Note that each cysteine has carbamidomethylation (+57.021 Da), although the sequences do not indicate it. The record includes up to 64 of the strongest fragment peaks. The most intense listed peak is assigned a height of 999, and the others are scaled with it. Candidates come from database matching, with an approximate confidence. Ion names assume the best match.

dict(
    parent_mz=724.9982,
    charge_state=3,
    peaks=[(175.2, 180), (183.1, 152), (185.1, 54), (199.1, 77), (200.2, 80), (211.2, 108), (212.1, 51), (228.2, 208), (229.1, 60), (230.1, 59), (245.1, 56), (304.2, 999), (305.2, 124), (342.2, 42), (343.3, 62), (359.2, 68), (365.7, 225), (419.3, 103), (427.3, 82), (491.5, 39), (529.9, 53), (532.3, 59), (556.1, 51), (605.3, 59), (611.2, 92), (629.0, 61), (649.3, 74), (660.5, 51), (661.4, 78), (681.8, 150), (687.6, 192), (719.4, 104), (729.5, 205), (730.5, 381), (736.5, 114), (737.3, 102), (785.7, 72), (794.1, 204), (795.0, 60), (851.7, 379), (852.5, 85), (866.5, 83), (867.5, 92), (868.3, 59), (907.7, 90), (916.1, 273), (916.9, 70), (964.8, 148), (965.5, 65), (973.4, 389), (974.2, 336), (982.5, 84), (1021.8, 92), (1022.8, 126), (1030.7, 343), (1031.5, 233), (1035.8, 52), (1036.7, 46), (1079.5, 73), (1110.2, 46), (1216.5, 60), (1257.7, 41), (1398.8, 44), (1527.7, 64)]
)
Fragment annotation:
* 175.2 = y1
* 200.2 = a2
* 211.2 = b2-17
* 228.2 = b2
* 304.2 = y2
* 342.2 = b3
* 365.7 = y6(2+)
* 419.3 = y3
* 556.1 = y9(2+)
* 687.6 = y17(3+)
* 730.5 = y6
* 851.7 = y14(2+)
* 867.5 = y7
* 868.3 = y7 13C
* 973.4 = y16(2+)
* 982.5 = y8
* 1030.7 = y17(2+)
* 1257.7 = y10
Sequence: INNEDNSQ(deam)FKDHPTLN(deam)ER - 0.55 or INNEDN(deam)SQFKDHPTLN(deam)ER - 0.30 or INN(deam)EDNSQFKDHPTLN(deam)ER - 0.05
From protein: Serine/threonine-protein kinase tousled-like 1 (TLK1, Q9UKI8); Location: 438-455

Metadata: The sample was prepared from Homo sapiens. Sample details: strain: HEK293T; material: cells; treatment: tandem affinity purification with SFB-TLK1 bait; extract: streptavidin and S-protein affinity purified complexes. Proteins were proteolysed with trypsin. The instrument was Orbitrap Fusion Lumos. Fragment masses are of low resolution, good to about 0.5 m/z.